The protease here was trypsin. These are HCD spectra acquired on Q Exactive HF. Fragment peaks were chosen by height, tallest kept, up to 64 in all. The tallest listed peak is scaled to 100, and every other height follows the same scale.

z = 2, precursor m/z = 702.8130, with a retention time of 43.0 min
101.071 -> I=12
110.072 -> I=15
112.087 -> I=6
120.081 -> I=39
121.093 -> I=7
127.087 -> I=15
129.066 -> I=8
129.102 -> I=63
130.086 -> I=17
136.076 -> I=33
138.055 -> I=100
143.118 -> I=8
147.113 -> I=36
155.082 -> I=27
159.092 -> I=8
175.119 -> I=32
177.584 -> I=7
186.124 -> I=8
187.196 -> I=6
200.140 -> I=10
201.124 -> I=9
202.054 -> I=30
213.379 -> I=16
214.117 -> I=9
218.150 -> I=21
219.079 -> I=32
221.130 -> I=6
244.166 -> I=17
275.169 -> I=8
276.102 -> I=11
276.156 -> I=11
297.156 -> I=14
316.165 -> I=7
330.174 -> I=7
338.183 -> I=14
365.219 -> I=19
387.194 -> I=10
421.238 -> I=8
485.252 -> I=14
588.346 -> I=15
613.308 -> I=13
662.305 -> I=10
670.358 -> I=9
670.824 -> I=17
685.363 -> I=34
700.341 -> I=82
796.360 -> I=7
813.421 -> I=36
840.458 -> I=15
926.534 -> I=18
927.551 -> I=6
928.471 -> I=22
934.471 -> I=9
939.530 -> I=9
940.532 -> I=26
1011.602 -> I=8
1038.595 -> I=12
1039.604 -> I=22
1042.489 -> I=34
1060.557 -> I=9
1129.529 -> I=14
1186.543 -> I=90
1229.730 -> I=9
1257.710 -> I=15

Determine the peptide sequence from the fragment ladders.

The precursor's neutral mass is 1403.611 Da, given m/z 702.8130 and charge 2+.

The y ladder begins at 19.018 (water plus a proton) and is read from the C-terminus:
y1 175.119: +156.101 = R
y2 338.183: +163.064 = Y
y3 485.252: +147.069 = F
y4 613.308: +128.056 = Q
y5 700.341: +87.033 = S
y6 813.421: +113.080 = L/I
y8 1042.489: +229.068 = possibly D + N (order not shown)
y9 1129.529: +87.040 = S
y10 1186.543: +57.014 = G
End of the y ladder to MH+: 218.08 = possibly A + M(+15.99), or M + S (order not shown)

b ions: N-terminus first, starting mass one proton (1.007):
b2 219.079: +218.072 = possibly A + M(+15.99), or M + S (order not shown)
b3 276.102: +57.023 = G

That gives [gap 218.072]GS[gap 229.068]LSQFYR; these steps do not settle the rest. I and L are not distinguished.

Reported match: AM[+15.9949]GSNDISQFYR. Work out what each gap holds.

- AM[+15.9949]: calculated 218.073, observed 218.072
- ND: calculated 229.070, observed 229.068
Peptide mass: 1403.614 Da (calculated).

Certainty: 99%
Interpreted peaks: y10 1186.543; y5 700.341; Imm-F 120.081; y6 813.421; y8 1042.489; Imm-Y 136.076; b2 219.079; y1 175.119; b2-CH4SO 155.082; y7 928.471; y2 338.183; y9 1129.529; y3 485.252; y4 613.308; Imm-Q 101.071; b3 276.102; Imm-R-NH3 112.087